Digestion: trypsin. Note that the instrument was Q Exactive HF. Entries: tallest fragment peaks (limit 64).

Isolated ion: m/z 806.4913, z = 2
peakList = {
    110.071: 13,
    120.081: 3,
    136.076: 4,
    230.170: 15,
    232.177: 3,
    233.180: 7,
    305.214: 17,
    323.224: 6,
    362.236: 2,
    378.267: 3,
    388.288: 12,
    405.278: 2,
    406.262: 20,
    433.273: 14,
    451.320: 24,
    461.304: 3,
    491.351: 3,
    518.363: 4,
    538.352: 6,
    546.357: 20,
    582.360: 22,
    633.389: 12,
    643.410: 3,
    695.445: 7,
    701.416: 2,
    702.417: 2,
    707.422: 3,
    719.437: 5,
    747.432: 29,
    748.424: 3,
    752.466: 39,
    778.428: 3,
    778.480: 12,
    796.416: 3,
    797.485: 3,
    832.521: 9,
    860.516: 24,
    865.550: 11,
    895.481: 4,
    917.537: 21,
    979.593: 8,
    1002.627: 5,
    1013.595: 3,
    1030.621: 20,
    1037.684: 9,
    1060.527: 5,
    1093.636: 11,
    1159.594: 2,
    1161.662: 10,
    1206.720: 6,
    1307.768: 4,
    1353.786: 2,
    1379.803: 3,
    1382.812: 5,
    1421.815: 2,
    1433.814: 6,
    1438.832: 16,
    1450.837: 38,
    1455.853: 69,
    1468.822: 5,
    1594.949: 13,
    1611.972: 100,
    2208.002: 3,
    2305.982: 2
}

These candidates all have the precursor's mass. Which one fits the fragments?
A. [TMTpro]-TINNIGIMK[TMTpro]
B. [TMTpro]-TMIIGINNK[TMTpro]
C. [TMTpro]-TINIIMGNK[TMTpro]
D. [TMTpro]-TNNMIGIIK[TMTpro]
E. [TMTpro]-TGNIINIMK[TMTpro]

A, namely [TMTpro]-TINNIGIMK[TMTpro].

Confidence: 99%
Annotation: 305.21 is whole tag, 378.27 is a1, 406.26 is b1, 451.32 is y1, 491.35 is a2, 582.36 is y2, 633.39 is b3, 695.45 is y3, 719.44 is a4, 747.43 is b4, 752.47 is y4, 797.49 is precursor-H2O 2+, 832.52 is a5, 860.52 is b5, 865.55 is y5, 917.54 is b6, 979.59 is y6, 1002.63 is a7, 1013.60 is b7-NH3, 1030.62 is b7, 1093.64 is y7, 1161.66 is b8, 1206.72 is y8, 1611.97 is precursor